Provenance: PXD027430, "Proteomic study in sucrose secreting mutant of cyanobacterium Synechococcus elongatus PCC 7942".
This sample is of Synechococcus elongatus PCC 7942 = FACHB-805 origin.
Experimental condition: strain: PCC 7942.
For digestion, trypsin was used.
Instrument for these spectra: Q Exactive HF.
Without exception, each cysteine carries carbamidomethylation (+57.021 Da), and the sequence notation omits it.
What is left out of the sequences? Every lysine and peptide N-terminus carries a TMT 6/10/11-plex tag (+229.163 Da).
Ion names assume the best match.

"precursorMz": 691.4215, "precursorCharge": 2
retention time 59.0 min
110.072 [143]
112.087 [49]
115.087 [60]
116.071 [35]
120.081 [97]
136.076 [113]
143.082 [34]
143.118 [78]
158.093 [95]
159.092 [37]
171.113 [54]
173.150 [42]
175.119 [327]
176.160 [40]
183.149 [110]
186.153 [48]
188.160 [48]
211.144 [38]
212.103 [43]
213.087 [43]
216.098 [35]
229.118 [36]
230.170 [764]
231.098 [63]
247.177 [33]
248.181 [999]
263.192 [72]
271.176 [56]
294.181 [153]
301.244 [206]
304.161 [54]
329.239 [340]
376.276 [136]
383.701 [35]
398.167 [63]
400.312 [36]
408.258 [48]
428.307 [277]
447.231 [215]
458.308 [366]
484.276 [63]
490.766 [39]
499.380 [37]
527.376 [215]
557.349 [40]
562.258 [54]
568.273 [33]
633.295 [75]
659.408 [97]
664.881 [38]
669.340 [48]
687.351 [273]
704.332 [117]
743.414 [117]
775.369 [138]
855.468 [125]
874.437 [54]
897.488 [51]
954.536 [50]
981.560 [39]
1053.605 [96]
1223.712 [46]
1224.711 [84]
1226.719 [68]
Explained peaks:
175.119: y1 +R
458.308: y4 +GLI
855.468: y8
954.536: y9 +V
1053.605: y10 +V
329.239: b1 +V
428.307: b2 +V
527.376: b3 +V
981.560: b8
158.093: y1-NH3
271.176: y2-NH3
301.244: a1
400.312: a2
499.380: a3
398.167: internal PNAD
568.273: internal PNADGL
112.087: Imm-R-NH3
230.170: tag ion
Best match: VVVPNADGLIR 0.99
Modified residues: only the fixed ones | Molecular formula: C59[13C]4H109N16[15N]O17 | Error: -0.5 ppm | Bonds covered: 6 of 10 | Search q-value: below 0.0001 | Protein match: Secretion protein HlyD (Synpcc7942_2368, Q31KM1) | Position in protein: 268-278 | Organism: Synechococcus elongatus | Measured neutral mass: 1380.828 Da